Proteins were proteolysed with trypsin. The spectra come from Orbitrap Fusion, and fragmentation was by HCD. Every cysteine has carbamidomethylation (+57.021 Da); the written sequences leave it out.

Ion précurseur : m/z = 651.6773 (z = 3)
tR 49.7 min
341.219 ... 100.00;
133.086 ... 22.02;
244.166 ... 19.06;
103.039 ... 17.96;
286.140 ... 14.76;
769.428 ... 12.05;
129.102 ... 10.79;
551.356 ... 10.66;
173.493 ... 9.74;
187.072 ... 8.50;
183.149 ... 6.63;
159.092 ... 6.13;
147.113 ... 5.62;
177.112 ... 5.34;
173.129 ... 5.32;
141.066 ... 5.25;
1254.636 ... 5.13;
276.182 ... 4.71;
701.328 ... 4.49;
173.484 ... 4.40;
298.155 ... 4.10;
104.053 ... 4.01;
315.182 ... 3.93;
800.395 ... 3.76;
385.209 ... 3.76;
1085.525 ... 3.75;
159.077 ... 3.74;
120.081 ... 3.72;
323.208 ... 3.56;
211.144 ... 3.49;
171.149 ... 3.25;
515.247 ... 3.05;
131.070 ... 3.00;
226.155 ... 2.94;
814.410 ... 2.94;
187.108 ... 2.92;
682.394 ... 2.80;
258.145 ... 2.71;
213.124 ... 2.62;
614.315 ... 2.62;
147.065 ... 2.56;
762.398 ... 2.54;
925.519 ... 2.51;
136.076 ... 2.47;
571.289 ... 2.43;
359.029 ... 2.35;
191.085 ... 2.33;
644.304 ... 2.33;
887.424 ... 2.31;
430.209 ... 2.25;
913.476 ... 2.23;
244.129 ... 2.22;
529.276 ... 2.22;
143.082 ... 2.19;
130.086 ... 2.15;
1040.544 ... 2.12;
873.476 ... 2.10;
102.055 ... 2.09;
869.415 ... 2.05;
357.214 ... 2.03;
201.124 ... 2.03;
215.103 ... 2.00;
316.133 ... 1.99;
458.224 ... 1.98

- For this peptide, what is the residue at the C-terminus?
  K (lysine).

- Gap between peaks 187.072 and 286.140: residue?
  A difference of 99.068 is observed; it matches valine (V), residue mass 99.068.

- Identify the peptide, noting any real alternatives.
  ADVVWKDVDGVSMPIPPK
Confidence in the match: 99%

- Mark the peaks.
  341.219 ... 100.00 y3;
133.086 ... 22.02 unknown;
244.166 ... 19.06 y2;
103.039 ... 17.96 unknown;
286.140 ... 14.76 b3;
769.428 ... 12.05 y7;
129.102 ... 10.79 y1-H2O;
551.356 ... 10.66 y5;
173.493 ... 9.74 unknown;
187.072 ... 8.50 b2;
183.149 ... 6.63 internal PI-CO;
159.092 ... 6.13 immonium W;
147.113 ... 5.62 y1;
177.112 ... 5.34 unknown;
173.129 ... 5.32 unknown;
141.066 ... 5.25 unknown;
1254.636 ... 5.13 y12;
276.182 ... 4.71 y5^2+;
701.328 ... 4.49 unknown;
173.484 ... 4.40 unknown;
298.155 ... 4.10 unknown;
104.053 ... 4.01 immonium M;
315.182 ... 3.93 internal WK;
800.395 ... 3.76 unknown;
385.209 ... 3.76 b4;
1085.525 ... 3.75 b10;
159.077 ... 3.74 a2;
120.081 ... 3.72 unknown;
323.208 ... 3.56 y3-H2O;
211.144 ... 3.49 internal PI;
171.149 ... 3.25 unknown;
515.247 ... 3.05 unknown;
131.070 ... 3.00 unknown;
226.155 ... 2.94 y2-H2O;
814.410 ... 2.94 b7;
187.108 ... 2.92 internal VS;
682.394 ... 2.80 y6;
258.145 ... 2.71 a3;
213.124 ... 2.62 unknown;
614.315 ... 2.62 unknown;
147.065 ... 2.56 unknown;
762.398 ... 2.54 unknown;
925.519 ... 2.51 y9;
136.076 ... 2.47 unknown;
571.289 ... 2.43 b5;
359.029 ... 2.35 unknown;
191.085 ... 2.33 unknown;
644.304 ... 2.33 unknown;
887.424 ... 2.31 unknown;
430.209 ... 2.25 internal WKD;
913.476 ... 2.23 b8;
244.129 ... 2.22 internal KD;
529.276 ... 2.22 internal VWKD;
143.082 ... 2.19 unknown;
130.086 ... 2.15 y1-NH3;
1040.544 ... 2.12 y10;
873.476 ... 2.10 unknown;
102.055 ... 2.09 unknown;
869.415 ... 2.05 unknown;
357.214 ... 2.03 a4;
201.124 ... 2.03 unknown;
215.103 ... 2.00 internal DV;
316.133 ... 1.99 internal SMP;
458.224 ... 1.98 internal KDVD